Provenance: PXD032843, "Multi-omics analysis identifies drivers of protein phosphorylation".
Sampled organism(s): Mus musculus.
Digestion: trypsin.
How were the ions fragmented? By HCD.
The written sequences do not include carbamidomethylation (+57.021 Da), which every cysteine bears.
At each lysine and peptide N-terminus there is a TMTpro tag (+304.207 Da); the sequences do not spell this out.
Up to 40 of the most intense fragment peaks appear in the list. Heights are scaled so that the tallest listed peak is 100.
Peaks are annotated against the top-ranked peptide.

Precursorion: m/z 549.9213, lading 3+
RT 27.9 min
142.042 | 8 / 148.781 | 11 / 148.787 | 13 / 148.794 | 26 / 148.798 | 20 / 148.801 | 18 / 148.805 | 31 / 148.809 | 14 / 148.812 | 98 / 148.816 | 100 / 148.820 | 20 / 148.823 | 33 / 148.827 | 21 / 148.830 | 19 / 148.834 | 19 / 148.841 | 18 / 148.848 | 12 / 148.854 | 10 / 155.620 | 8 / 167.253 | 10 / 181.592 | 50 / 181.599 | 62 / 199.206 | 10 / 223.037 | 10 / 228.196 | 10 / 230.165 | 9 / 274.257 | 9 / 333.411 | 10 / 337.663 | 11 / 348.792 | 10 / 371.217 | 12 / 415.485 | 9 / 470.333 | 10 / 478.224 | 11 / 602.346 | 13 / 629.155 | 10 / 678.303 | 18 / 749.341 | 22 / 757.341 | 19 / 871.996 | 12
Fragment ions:
478.224	y4
678.303	y6 +AE
749.341	y7 +A
757.341	b4
602.346	b3-H3PO4
Suggested sequence: S[+79.9663]LDGAAAAESTDR [very likely]
PTMs: phosphorylation on S1 | Calculated mass: 1646.7473 Da | Mass error: -3.2 ppm | Explained intensity: 10% | Protein: Protein 4.1 (Epb41, P48193) | Location: 543-555 | Precursor neutral mass: 1646.742 Da | Stretches of unproven order: S1-G4, A8-E9, S10-R13